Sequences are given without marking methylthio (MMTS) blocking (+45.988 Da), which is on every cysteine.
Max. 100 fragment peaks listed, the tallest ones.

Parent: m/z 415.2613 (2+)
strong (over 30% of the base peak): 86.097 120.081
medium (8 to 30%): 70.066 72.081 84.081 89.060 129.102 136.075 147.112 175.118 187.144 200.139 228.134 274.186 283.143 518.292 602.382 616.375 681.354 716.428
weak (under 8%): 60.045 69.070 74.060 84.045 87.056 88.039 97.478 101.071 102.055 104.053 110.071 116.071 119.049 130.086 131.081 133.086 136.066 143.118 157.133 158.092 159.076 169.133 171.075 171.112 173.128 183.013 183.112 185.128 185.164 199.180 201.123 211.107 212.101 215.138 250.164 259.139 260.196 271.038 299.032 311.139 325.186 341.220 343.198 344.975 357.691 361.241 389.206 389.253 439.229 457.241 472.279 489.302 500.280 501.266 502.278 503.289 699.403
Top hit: INLQTIK (99%)
PTMs: none
Chemical formula: C37H68N10O11
Bond coverage: 6 of 6
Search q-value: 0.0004
From protein: Serine/threonine-protein kinase KIN4 (KIN4, Q01919)
Protein positions: 302-308
Neutral mass: 828.508 Da
Order not fixed by the main ion series: none
Peak labels:
  74.06 imm. T
  84.05 imm. Q-NH3
  84.08 imm. K-NH3
  86.10 imm. L/I
  87.06 imm. N
  101.07 imm. Q
  129.10 y1-H2O
  130.09 y1-NH3
  147.11 y1
  200.14 a2
  211.11 b2-NH3
  228.13 b2
  260.20 y2
  325.19 LQT-H2O internal
  341.22 b3
  343.20 LQT internal
  361.24 y3
  457.24 NLQT internal
  472.28 y4-NH3
  489.30 y4
  602.38 y5
  699.40 y6-NH3
  716.43 y6

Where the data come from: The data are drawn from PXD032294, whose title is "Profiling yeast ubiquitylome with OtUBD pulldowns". Sample from Saccharomyces cerevisiae. Experimental condition: material: whole cell lysate, affinity pulldown eluate; medium: YPD; time: mid-exponential phase. Proteins were proteolysed with trypsin. The instrument in this experiment was Q Exactive.